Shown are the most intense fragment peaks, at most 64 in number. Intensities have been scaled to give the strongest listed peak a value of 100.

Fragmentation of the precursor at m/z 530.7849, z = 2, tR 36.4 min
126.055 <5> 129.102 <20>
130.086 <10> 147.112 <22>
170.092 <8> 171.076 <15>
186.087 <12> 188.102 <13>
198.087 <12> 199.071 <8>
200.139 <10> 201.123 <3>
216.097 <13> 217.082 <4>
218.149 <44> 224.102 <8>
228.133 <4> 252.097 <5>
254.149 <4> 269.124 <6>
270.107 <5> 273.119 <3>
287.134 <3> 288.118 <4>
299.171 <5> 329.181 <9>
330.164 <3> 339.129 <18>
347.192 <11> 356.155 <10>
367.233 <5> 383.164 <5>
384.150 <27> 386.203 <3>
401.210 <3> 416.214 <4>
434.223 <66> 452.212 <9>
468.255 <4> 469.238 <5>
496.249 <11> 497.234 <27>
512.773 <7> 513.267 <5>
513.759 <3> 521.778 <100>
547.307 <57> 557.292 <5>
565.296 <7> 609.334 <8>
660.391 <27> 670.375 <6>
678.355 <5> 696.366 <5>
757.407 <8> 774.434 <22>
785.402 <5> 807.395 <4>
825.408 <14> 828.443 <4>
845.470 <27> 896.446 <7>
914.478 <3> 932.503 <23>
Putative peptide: QSANLLSEAK
Confidence: 99%
Could also be: nothing close
Modified residues: none
Chemical formula: C44H77N13O17
Theoretical neutral mass: 1059.5560 Da
Precursor error: -0.7 ppm
Share of listed intensity explained: 82%
Bond coverage: 9 of 9
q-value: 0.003
Neutral mass: 1059.555 Da
Peptide ends: one end was not made by the enzyme
Marked peaks:
* 147.112 = y1
* 218.149 = y2
* 347.192 = y3
* 434.223 = y4
* 547.307 = y5
* 660.391 = y6
* 774.434 = y7
* 845.470 = y8
* 932.503 = y9
* 216.097 = b2
* 287.134 = b3
* 129.102 = y1-H2O
* 130.086 = y1-NH3
* 200.139 = y2-H2O
* 201.123 = y2-NH3
* 329.181 = y3-H2O
* 330.164 = y3-NH3
* 416.214 = y4-H2O
* 757.407 = y7-NH3
* 828.443 = y8-NH3
* 198.087 = b2-H2O
* 199.071 = b2-NH3
* 269.124 = b3-H2O
* 270.107 = b3-NH3
* 383.164 = b4-H2O
* 384.150 = b4-NH3
* 496.249 = b5-H2O
* 497.234 = b5-NH3
* 609.334 = b6-H2O
* 696.366 = b7-H2O
* 825.408 = b8-H2O
* 896.446 = b9-H2O
* 188.102 = a2
* 521.778 = precursor-H2O(2+)
* 186.087 = int(AN)
* 217.082 = int(SE)
* 228.133 = int(NL)
* 273.119 = int(SAN)
* 288.118 = int(SEA)
* 299.171 = int(ANL)
* 386.203 = int(SANL)

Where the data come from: Digestion: trypsin. Fragmentation was carried out by HCD.